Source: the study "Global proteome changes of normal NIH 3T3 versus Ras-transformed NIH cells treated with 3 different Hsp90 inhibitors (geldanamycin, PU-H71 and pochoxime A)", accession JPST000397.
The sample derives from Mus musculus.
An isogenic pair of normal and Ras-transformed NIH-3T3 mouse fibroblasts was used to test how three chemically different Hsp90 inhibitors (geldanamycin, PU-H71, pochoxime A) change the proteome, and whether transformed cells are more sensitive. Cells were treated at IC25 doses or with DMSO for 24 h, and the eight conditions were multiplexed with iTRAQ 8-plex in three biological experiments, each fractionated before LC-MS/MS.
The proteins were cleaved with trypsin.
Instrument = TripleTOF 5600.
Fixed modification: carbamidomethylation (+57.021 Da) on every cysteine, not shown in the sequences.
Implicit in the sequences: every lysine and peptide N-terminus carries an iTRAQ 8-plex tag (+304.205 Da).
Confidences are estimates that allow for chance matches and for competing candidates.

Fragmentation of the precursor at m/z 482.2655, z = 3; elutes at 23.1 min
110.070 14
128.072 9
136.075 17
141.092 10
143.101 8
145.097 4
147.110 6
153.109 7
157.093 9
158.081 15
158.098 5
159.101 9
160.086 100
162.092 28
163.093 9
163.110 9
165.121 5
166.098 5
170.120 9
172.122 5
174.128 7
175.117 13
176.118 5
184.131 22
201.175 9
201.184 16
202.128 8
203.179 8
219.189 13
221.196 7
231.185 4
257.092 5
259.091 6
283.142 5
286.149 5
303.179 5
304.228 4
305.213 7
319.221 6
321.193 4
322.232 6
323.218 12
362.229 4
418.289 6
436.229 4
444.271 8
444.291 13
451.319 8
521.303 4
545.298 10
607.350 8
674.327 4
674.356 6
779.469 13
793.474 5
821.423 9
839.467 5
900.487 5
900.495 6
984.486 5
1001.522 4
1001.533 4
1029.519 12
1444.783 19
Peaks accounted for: [(175.117, "y(1)"), (303.179, "y(2)"), (545.298, "y(4)"), (674.356, "y(5)"), (821.423, "y(6)"), (984.486, "y(7)"), (900.487, "b(4)"), (1029.519, "b(5)"), (286.149, "y(2)-NH3"), (607.350, "b(2)-NH3"), (1001.533, "a(5)"), (1444.783, "precursor"), (136.075, "imm. Y"), (305.213, "cleaved tag")]
Assignment: RYFEEIQR
Estimated probability: 0.99
Mods: only the fixed ones
Molecular formula: C58[13C]7H101N18[15N]O18
Calculated monoisotopic mass: 1443.7777 Da
Matched intensity: 20%
Bond coverage: 7 of 7
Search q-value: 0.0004
Protein: Nuclear receptor coactivator 5 (Ncoa5, Q91W39)
Residues: 183-190
Neutral mass: 1443.775 Da
Residues whose order the peaks leave open: none